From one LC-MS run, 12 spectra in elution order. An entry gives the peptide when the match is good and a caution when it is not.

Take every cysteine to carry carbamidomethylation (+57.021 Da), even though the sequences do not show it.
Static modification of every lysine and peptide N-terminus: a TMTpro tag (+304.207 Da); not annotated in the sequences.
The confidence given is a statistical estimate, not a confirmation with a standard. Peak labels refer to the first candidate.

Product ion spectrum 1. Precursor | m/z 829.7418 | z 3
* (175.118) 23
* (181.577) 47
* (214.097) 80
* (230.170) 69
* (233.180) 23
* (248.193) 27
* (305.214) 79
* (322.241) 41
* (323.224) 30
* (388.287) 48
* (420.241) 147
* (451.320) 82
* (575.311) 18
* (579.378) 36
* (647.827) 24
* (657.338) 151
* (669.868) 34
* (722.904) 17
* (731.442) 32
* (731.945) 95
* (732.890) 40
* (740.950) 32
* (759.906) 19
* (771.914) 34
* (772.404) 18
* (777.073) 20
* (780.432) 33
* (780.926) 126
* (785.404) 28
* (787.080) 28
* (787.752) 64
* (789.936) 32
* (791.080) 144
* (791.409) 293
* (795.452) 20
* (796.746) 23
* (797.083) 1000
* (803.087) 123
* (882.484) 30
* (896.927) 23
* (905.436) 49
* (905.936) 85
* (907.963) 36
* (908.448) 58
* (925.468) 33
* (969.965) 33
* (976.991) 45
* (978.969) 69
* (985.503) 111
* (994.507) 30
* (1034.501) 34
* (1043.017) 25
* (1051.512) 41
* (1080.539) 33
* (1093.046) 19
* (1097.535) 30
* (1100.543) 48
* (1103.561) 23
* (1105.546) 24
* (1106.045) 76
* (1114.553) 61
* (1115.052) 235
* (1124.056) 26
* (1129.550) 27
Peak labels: y1 +K 451.320, y2 +Q 579.378, y4 +SE 795.452, y5 +S 882.484, y9 2+ 669.868, y15 2+ 1034.501, b1 +N(deam) 420.241, b5 925.468, y11-H3PO4 2+ 732.890, y15-H3PO4 2+ 985.503, b5-NH3 908.448, b7-H3PO4 1051.512, b9-H3PO4 2+ 647.827, b14-H3PO4 2+ 905.936, b15-H3PO4 2+ 969.965, precursor-H3PO4 3+ 797.083, tag ion 305.214
Ranked matches:
  N(deam)GRYEGS(ph)SRNVSSEQK | 85%
  anything else | 15%
PTMs: deamidation on N1 and phosphorylation on S7
Error: -0.5 ppm
Protein match: MAP/microtubule affinity-regulating kinase 3 (Mark3, Q03141)
Protein positions: 632-647
Order not shown by the fragments: G2-E5, G6-S7, S8-V11, S13-E14

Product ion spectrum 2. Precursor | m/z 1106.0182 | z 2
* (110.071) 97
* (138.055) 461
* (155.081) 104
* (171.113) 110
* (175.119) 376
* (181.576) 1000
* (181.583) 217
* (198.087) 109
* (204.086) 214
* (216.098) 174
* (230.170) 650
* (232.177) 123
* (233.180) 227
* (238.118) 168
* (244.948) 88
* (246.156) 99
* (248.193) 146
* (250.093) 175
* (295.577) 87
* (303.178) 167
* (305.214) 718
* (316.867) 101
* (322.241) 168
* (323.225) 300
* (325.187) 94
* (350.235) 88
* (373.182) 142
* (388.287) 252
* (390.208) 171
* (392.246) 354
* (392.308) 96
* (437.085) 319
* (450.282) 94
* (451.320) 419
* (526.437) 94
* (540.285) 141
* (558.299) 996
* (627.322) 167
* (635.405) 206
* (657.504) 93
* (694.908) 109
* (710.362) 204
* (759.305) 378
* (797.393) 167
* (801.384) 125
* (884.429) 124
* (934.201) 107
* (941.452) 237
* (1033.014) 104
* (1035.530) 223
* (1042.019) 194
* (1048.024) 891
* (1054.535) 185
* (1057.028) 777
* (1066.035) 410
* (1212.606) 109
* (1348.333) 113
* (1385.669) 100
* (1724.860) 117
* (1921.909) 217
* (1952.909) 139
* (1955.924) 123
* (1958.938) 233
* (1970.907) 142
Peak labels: y1 +R 175.119, y2 +Q 303.178, y3 +S 390.208, y5 +PA 558.299, b1 +S 392.246, b5 710.362, b6 +S 797.393, b7 +S 884.429, b8 +G 941.452, b9 +L 1054.535, b11 +GT 1212.606, y3-NH3 373.182, y5-H2O 540.285, y6-H3PO4 627.322, y8-H3PO4 801.384, tag ion 305.214
Ranked matches:
  SSGSSSSGLGTVSSS(ph)PASQR selected as M+1 | 95%
PTMs: phosphorylation on S15
Protein match: Histone lysine demethylase PHF8 (Phf8, Q80TJ7)
Protein positions: 754-773
Order not shown by the fragments: S2-S5, G10-T11, V12-S15, P16-A17

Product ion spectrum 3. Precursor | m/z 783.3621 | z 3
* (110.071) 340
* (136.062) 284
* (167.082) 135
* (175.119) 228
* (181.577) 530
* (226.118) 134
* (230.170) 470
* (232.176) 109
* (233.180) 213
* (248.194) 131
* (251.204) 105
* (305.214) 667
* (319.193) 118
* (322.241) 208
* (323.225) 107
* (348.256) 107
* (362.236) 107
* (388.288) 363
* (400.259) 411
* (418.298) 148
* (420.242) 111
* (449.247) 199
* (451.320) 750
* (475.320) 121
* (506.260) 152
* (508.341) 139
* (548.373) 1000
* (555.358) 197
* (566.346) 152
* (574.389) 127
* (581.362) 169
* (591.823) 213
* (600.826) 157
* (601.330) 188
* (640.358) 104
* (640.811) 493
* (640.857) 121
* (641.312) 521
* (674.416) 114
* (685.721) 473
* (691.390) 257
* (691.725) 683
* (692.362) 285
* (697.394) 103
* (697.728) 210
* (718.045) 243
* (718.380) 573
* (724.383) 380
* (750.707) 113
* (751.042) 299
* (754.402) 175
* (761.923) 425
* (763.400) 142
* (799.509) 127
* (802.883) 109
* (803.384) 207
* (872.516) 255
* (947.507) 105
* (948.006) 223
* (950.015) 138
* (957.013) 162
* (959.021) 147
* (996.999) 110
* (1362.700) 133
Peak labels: y1 +K 451.320, y2 +P 548.373, b1 +G 362.236, b2 +I 475.320, b3 +V 574.389, b5 2+ +RS(ph) 449.247, y4-H3PO4 674.416, y6-H3PO4 872.516, b5-H3PO4 799.509, b5-H3PO4 2+ 400.259, b9-H3PO4 2+ 640.811, precursor-H3PO4 3+ 750.707, tag ion 305.214, b9-H3PO4 2+ 13C 641.312, precursor-H3PO4 3+ 13C 751.042
Ranked matches:
  GIVRS(ph)PCGS(ph)PTGS(ph)PK | 95%
PTMs: phosphorylation on S5, phosphorylation on S9 and phosphorylation on S13
Error: -2.1 ppm
Protein match: E3 ubiquitin-protein ligase CBL-B (Cblb, Q3TTA7)
Protein positions: 517-531
Order not shown by the fragments: R4-S5, P6-S13

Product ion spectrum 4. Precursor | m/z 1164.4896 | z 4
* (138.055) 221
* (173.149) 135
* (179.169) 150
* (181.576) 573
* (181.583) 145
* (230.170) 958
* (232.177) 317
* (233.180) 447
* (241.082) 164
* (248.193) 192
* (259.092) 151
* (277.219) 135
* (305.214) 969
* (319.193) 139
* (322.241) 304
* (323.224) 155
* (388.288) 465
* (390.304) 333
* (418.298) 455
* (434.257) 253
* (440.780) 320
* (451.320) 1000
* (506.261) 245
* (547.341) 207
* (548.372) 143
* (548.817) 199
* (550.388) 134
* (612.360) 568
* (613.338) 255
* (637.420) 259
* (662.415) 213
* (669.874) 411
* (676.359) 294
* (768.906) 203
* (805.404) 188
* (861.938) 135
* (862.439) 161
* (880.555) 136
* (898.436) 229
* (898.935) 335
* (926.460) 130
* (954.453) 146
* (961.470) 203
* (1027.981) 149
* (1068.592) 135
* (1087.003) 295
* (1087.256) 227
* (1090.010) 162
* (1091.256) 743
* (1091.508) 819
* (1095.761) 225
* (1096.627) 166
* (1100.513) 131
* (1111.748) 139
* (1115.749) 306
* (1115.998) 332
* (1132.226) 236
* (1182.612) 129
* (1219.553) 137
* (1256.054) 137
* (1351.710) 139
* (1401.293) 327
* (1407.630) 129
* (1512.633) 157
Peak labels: y1 +K 451.320, y2 +V 550.388, y3 +S 637.420, y5 +SR 880.555, y5 2+ 440.780, y7 +SE 1096.627, y7 2+ 548.817, y8 2+ +E 613.338, b1 +I 418.298, b2 +E 547.341, b5 2+ +KED 612.360, b6 2+ +D 669.874, y10-H3PO4 1351.710, y10-H3PO4 2+ 676.359, y12-H3PO4 2+ 805.404, y14-H3PO4 2+ 898.436, b8-H3PO4 2+ 768.906, b10-H3PO4 2+ 861.938, b11-H3PO4 2+ 926.460, a1 390.304, tag ion 305.214, b10-H3PO4 2+ 13C 862.439, y14-H3PO4 2+ 13C 898.935
Ranked matches:
  IEKEDDS(ph)EGEES(ph)EEEEEGEEEGS(ph)ESESRSVK | 95%
PTMs: phosphorylation on S7, phosphorylation on S12 and phosphorylation on S23
Error: +1.2 ppm
Protein match: SWI/SNF-related matrix-associated actin-dependent regulator of chromatin subfamily A member 4 (Smarca4, Q3TKT4)
Protein positions: 1530-1560
Order not shown by the fragments: K3-D5, S7-S23, S25-E26, S27-R28

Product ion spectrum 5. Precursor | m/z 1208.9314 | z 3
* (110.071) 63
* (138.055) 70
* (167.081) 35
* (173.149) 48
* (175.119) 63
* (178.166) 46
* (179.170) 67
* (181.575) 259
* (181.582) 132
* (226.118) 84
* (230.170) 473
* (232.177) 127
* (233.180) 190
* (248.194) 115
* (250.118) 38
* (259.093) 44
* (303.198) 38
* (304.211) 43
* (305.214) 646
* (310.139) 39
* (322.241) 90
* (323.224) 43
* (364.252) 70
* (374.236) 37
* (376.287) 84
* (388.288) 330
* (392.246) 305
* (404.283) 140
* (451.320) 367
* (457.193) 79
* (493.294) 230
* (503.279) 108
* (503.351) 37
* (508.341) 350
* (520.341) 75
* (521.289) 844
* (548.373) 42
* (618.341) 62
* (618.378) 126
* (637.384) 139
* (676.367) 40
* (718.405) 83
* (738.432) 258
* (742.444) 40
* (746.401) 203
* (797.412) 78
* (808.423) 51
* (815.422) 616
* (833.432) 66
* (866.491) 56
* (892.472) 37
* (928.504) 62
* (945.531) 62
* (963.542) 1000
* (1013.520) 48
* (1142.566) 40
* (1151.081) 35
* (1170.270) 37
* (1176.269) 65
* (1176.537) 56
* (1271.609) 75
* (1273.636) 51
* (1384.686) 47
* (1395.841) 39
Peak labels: y1 +K 451.320, y2 +G 508.341, y3 +E 637.384, y4 +T 738.432, y5 +Q 866.491, y6 +P 963.542, y7 +K 1395.841, b1 +S 392.246, b2 +E 521.289, b3 +P 618.341, b4 +Q 746.401, b5 +S 833.432, y6-H2O 945.531, b2-H2O 503.279, b5-H2O 815.422, b7-H3PO4 1013.520, b8-H3PO4 1142.566, b9-H3PO4 1271.609, b10-H3PO4 1384.686, a1 364.252, a2 493.294, a4 718.405, int(PQ) 226.118, int(EE) 259.093, int(SK) 520.341, tag ion 305.214
Ranked matches:
  SEPQSPT(ph)EELSEAENESKPQTEGK selected as M+1 | 55%
  SEPQS(ph)PTEELSEAENESKPQTEGK selected as M+1 | 40%
Too few site-determining ions to place the modification firmly.
Protein match: Sorting nexin-19 (Snx19, Q6P4T1)
Protein positions: 700-723

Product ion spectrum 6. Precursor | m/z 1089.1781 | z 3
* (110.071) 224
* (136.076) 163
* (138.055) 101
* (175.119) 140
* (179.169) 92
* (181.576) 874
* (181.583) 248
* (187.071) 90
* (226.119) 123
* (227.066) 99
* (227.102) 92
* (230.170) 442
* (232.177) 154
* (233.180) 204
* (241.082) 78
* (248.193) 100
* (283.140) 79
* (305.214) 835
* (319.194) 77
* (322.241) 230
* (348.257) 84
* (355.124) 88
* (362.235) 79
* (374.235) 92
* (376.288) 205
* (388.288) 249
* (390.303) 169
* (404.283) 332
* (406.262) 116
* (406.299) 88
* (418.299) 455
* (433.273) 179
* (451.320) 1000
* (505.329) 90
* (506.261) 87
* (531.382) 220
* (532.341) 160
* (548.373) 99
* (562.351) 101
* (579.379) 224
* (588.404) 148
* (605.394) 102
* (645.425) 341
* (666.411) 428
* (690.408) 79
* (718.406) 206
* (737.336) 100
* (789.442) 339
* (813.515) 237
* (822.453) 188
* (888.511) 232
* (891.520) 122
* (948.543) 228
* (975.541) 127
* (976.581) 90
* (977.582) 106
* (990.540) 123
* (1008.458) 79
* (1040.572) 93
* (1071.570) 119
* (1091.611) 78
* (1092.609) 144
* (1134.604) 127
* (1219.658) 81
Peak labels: y1 +K 451.320, y2 +Q 579.379, y3 +S 666.411, y5 +PQ 891.520, y6 +G 948.543, y8 +GE 1134.604, b1 +I 418.299, b2 +L 531.382, b3 +G 588.404, b4 +G 645.425, b6 +PA 813.515, b7 +Y 976.581, b8 +D 1091.611, b9 +Q 1219.658, y2-NH3 562.351, a1 390.303, int(GPA) 226.119, int(GPQ) 283.140, Y immonium 136.076, tag ion 305.214, b7 13C 977.582, b8 13C 1092.609
Ranked matches:
  ILGGPAYDQQEDGAS(ph)DEGEGPQSQK selected as M+1 | 99%
PTMs: phosphorylation on S15
Protein match: Sorting nexin-25 (Snx25, Q3ZT31)
Protein positions: 260-284
Order not shown by the fragments: P5-A6, Q10-E17, G18-E19, P21-Q22

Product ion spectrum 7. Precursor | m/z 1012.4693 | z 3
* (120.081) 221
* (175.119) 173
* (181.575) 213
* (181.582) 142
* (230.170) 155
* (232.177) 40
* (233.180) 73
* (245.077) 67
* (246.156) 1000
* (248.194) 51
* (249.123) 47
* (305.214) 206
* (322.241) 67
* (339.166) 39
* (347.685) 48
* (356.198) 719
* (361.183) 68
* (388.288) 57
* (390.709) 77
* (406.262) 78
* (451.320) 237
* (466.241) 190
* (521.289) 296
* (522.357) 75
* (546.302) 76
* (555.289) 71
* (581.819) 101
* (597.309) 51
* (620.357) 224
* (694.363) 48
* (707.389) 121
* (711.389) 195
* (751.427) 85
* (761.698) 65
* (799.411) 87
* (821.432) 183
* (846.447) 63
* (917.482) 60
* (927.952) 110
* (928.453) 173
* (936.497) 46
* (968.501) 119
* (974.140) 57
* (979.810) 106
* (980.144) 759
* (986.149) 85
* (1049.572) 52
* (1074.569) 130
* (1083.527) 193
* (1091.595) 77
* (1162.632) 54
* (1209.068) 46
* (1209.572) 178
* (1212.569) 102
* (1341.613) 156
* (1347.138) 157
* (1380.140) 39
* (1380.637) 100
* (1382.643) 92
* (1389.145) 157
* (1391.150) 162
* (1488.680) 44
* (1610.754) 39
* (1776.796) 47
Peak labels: y1 +R 175.119, y2 +A 246.156, y3 +D 361.183, y6 +PPR 711.389, y6 2+ 356.198, b1 +T 406.262, b2 +D 521.289, b3 +V 620.357, b4 +S 707.389, b5 +N 821.432, b6 +F 968.501, b7 +D 1083.527, b8 +E 1212.569, b9 +E 1341.613, b10 +F 1488.680, y5-NH3 597.309, y6-NH3 694.363, y6-NH3 2+ 347.685, y7-H3PO4 2+ 390.709, y10-H3PO4 1091.595, y10-H3PO4 2+ 546.302, y11-H3PO4 1162.632, y11-H3PO4 2+ 581.819, y17-H3PO4 2+ 927.952, y22-H3PO4 2+ 1209.068, precursor-H3PO4 3+ 979.810, int(DE) 245.077, int(FT) 249.123, int(PPRD) 466.241, F immonium 120.081, tag ion 305.214, y17-H3PO4 2+ 13C 928.453
Ranked matches:
  TDVSNFDEEFTGEAPTLS(ph)PPRDAR | 98%
PTMs: phosphorylation on S18
Error: -0.7 ppm
Protein match: Serine/threonine-protein kinase N1 (Pkn1, P70268)
Protein positions: 903-926
Order not shown by the fragments: T11-S18, P19-R21

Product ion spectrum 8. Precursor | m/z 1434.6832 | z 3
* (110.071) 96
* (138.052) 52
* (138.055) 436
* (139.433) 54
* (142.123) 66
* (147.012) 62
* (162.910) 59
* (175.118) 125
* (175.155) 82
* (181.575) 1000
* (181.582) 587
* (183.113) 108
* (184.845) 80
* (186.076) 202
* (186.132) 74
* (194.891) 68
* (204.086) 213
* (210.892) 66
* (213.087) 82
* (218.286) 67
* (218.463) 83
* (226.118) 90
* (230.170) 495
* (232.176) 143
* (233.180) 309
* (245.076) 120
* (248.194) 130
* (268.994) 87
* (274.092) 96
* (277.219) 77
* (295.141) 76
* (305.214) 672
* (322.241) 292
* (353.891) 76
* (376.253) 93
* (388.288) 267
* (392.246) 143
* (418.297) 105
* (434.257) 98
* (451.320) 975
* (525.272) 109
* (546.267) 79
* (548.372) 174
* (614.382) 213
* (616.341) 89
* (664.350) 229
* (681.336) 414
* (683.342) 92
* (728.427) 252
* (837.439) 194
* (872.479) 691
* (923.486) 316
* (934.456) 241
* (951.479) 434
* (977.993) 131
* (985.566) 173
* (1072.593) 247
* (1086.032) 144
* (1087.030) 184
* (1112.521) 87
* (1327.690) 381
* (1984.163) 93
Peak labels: y1 +K 451.320, y2 +Y 614.382, y3 +N 728.427, y5 +GS 872.479, y6 +I 985.566, y7 +S 1072.593, b1 +S 392.246, b4 +SSD 681.336, b5 +R 837.439, b6 +N 951.479, b6-NH3 934.456, b10-H3PO4 1327.690, b10-H3PO4 2+ 664.350, b16-H3PO4 2+ 977.993, b18-H3PO4 2+ 1086.032, a6 923.486, tag ion 305.214
Ranked matches:
  SSSDRNPPLS(ph)PQSSIDSELSASELDEDSIGSNYK selected as M+2 | 90%
PTMs: phosphorylation on S10
Protein match: SLAIN motif-containing protein 2 (Slain2, Q8CI08)
Protein positions: 239-272
Order not shown by the fragments: S2-D4, P7-D27, G30-S31

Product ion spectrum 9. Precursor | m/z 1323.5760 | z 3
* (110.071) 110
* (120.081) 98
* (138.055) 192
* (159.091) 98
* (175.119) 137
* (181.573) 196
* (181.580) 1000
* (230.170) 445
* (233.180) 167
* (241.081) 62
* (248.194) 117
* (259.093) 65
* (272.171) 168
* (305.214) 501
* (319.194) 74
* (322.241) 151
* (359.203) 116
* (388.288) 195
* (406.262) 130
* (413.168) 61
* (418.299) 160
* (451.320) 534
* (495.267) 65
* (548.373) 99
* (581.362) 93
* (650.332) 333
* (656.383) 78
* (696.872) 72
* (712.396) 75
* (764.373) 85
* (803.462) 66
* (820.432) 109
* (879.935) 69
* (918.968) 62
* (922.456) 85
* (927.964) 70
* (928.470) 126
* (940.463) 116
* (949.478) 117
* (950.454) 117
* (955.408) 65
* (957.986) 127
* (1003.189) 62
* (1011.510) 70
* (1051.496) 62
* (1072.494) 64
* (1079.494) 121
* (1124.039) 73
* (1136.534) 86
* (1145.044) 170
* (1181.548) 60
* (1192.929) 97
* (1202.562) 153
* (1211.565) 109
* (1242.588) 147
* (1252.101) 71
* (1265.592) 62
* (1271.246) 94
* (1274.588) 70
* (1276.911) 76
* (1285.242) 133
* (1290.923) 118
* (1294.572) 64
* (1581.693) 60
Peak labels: y1 +R 175.119, y2 +P 272.171, y3 +S 359.203, y12 2+ 656.383, y17 2+ 957.986, b1 +T 406.262, b3 +ED 650.332, b5 +GG 764.373, b6 +W 950.454, b7 +E 1079.494, y13-NH3 2+ 712.396, y15-NH3 2+ 820.432, y17-NH3 2+ 949.478, y20-NH3 2+ 1145.044, y21-NH3 2+ 1202.562, a6 922.456, a7 1051.496, F immonium 120.081, W immonium 159.091, tag ion 305.214
Ranked matches:
  TEDGGWEWS(ph)DDEFDEESEEGRAAISQLRSPR selected as M+1 | 90%
PTMs: phosphorylation on S9
Order not shown by the fragments: E2-D3, W8-D14, E15-E19, G20-R28

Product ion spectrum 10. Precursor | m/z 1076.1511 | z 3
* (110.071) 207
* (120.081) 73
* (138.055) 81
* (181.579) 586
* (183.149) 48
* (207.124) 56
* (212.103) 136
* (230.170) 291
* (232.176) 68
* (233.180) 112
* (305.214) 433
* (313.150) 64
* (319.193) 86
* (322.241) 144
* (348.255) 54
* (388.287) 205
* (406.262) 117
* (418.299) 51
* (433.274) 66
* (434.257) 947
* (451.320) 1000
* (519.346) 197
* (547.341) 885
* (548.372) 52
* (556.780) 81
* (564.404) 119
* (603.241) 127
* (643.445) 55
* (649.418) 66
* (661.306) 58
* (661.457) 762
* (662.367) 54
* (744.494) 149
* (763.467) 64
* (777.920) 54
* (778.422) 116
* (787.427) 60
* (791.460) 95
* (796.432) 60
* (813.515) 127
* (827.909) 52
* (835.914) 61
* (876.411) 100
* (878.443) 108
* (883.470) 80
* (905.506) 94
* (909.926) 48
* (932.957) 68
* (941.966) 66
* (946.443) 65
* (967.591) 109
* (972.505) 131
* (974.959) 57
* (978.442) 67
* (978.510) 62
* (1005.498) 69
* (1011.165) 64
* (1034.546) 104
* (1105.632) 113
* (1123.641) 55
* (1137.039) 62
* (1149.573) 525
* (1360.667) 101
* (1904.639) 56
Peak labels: y1 +K 451.320, y2 +L 564.404, y3 +P 661.457, b1 +E 434.257, b2 +I 547.341, b4 +PF 791.460, b5 +N 905.506, b6 +E 1034.546, b7 +D 1149.573, b9 +PN 1360.667, y3-H2O 643.445, y4-H3PO4 744.494, a1 406.262, a2 519.346, a4 763.467, int(PN) 212.103, int(PNT) 313.150, int(PFNED) 603.241, int(PNPNTH) 661.306, H immonium 110.071, F immonium 120.081, tag ion 305.214
Ranked matches:
  EIPFNEDPNPNTHS(ph)SGPS(ph)T(ph)PLK | 20%
  EIPFNEDPNPNTHS(ph)S(ph)GPST(ph)PLK | 20%
  EIPFNEDPNPNTHSS(ph)GPS(ph)T(ph)PLK | 15%
  EIPFNEDPNPNT(ph)HS(ph)SGPST(ph)PLK | 15%
  anything else | 30%
Too few site-determining ions to place the modification firmly.

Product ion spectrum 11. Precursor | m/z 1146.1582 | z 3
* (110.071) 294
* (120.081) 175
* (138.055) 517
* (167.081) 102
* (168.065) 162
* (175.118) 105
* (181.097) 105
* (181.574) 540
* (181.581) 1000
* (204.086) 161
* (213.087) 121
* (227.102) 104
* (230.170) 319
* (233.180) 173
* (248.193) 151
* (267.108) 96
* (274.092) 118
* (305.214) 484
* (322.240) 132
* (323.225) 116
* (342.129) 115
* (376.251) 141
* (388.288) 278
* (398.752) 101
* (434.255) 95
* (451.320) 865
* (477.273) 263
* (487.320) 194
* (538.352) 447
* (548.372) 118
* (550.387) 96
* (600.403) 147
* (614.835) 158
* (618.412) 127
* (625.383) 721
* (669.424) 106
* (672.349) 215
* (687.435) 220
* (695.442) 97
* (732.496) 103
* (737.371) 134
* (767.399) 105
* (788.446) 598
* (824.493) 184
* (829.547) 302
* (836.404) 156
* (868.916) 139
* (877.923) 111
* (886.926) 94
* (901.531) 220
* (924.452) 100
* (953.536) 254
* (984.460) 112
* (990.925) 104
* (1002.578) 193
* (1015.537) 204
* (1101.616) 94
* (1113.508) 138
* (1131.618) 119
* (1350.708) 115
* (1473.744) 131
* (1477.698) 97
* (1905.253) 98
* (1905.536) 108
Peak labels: y1 +K 451.320, y2 +S 538.352, y3 +S 625.383, y4 +Y 788.446, y5 +L 901.531, y6 +T 1002.578, y7 +E 1131.618, b2-H3PO4 487.320, b3-H3PO4 600.403, b4-H3PO4 687.435, b4-H2O 767.399, b5-H3PO4 824.493, b6-H3PO4 953.536, b6-H3PO4 2+ 477.273, b8-H3PO4 2+ 614.835, b9-H3PO4 2+ 672.349, precursor-H3PO4 3+ 1113.508, int(HE) 267.108, H immonium 110.071, F immonium 120.081, tag ion 305.214
Ranked matches:
  S(ph)LLSHEFQDET(ph)DT(ph)EEETLYSSK | 80%
  SLLS(ph)HEFQDET(ph)DT(ph)EEETLYSSK | 10%
Too few site-determining ions to place the modification firmly.
Protein match: Carboxypeptidase D (Cpd, O89001)
Protein positions: 1355-1376

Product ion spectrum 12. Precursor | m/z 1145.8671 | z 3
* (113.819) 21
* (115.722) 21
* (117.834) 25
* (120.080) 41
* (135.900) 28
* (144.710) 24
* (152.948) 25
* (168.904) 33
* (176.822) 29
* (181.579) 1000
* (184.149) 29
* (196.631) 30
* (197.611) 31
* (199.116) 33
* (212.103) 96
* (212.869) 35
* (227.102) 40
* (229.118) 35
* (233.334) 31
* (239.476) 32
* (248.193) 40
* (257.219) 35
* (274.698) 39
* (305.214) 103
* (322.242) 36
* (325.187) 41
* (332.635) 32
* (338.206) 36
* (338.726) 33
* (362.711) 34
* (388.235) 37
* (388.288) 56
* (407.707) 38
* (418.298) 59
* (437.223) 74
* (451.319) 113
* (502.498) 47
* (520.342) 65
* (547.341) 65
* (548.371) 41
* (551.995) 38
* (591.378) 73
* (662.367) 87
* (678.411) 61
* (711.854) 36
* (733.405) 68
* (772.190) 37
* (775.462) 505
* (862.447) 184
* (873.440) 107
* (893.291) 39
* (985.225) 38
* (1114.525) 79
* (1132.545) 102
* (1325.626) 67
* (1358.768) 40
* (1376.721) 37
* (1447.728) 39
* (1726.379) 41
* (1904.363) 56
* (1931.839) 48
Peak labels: y1 +K 451.319, y5 873.440, y5 2+ 437.223, b1 +L 418.298, b2 +E 547.341, b3 +D 662.367, b4 +A 733.405, b5 +E 862.447, y2-H3PO4 520.342, y3-H3PO4 591.378, y4-H3PO4 678.411, y5-H3PO4 775.462, y5-H3PO4 2+ 388.235, b8-H3PO4 1132.545, int(PNL) 325.187, tag ion 305.214
Ranked matches:
  LEDAESS(ph)NPNLQSLLS(ph)TDALPSAS(ph)K | 15%
  LEDAES(ph)SNPNLQSLLS(ph)TDALPSAS(ph)K | 15%
  LEDAESS(ph)NPNLQS(ph)LLSTDALPSAS(ph)K | 10%
  LEDAES(ph)SNPNLQS(ph)LLSTDALPSAS(ph)K | 10%
  anything else | 50%
Too few site-determining ions to place the modification firmly.

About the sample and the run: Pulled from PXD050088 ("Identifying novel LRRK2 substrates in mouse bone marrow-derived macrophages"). The origin of the sample is Mus musculus. Recorded for this sample: material: bone marrow-derived macrophages. Digest: trypsin. Which instrument and fragmentation? Orbitrap Eclipse and HCD.